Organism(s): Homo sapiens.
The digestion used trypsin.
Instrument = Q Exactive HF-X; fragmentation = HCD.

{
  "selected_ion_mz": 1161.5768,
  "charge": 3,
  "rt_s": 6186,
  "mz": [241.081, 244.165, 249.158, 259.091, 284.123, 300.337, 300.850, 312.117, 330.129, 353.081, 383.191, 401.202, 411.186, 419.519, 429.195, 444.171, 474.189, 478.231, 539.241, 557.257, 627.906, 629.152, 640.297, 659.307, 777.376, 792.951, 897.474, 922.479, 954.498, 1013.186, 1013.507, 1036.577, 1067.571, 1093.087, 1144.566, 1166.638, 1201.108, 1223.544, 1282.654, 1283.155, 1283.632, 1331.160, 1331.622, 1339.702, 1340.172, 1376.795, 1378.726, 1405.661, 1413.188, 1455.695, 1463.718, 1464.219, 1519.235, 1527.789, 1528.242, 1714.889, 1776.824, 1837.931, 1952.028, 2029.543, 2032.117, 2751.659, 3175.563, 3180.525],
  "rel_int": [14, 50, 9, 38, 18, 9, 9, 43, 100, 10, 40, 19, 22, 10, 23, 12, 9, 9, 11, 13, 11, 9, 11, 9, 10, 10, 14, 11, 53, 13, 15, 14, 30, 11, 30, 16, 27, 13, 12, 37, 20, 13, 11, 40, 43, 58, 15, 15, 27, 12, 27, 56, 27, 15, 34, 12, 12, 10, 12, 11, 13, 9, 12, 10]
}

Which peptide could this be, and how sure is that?
EEAVQTFNYLCDLIESNHPIVLGPNNTNLPK
Confidence in the match: secure

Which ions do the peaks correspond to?
- 241.081: b2-H2O
- 244.165: y2
- 259.091: b2
- 312.117: b3-H2O
- 330.129: b3
- 401.202: a4
- 411.186: b4-H2O
- 429.195: b4
- 539.241: b5-H2O
- 557.257: b5
- 640.297: b6-H2O
- 897.474: y8
- 922.479: y17++
- 954.498: y9
- 1067.571: y10
- 1093.087: y20++
- 1144.566: y21++
- 1166.638: y11
- 1201.108: y22++
- 1282.654: y23++
- 1283.155: y23++ isotope
- 1331.160: y24-NH3++
- 1339.702: y24++
- 1376.795: y13
- 1413.188: y25++
- 1463.718: y26++
- 1464.219: y26++ isotope
- 1519.235: y27-NH3++
- 1527.789: y27++
- 1714.889: y16

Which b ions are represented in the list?
b2, b3, b4 and b5.

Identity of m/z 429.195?
m/z 429.195 corresponds to b4, i.e. the first 4 residues (EEAV), charge 1+.

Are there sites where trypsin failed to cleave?
There are none.

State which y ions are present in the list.
y2, y8, y9, y10, y11, y13, y16, y17, y20, y21, y22, y23, y24, y25, y26 and y27.